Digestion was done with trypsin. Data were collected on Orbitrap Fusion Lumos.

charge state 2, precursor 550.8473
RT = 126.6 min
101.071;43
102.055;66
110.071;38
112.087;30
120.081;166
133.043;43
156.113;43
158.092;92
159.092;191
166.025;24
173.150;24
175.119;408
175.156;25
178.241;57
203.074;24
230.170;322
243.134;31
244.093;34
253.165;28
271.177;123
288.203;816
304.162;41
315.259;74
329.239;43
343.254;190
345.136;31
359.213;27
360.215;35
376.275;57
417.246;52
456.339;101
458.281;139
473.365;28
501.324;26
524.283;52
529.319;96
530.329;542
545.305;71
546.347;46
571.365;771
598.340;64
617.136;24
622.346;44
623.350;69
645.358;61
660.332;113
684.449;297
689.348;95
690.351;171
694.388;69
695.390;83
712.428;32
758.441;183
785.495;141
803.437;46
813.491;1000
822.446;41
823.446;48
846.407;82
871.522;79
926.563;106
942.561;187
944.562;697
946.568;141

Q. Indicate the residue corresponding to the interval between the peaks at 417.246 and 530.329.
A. Taking the difference yields 113.083, in agreement with leucine or isoleucine (L/I), residue mass 113.084.

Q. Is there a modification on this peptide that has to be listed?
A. Yes, the following: a TMT 6/10/11-plex tag on the N-terminus.

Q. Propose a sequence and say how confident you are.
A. [TMT6plex]-LLDLELR
Assignment confidence: firm

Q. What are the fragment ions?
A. 102.055: imm E | 112.087: imm R-NH3 | 158.092: y1-NH3 | 175.119: y1 | 230.170: cleaved tag | 243.134: internal LE | 271.177: y2-NH3 | 288.203: y2 | 315.259: a1 | 343.254: b1 | 417.246: y3 | 456.339: b2 | 530.329: y4 | 571.365: b3 | 645.358: y5 | 684.449: b4 | 758.441: y6 | 785.495: a5 | 813.491: b5

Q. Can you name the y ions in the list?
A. y1, y2, y3, y4, y5 and y6.

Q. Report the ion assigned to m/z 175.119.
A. That's y1 at m/z 175.119, in other words the last residue (R), charge 1+.

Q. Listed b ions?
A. b1, b2, b3, b4 and b5.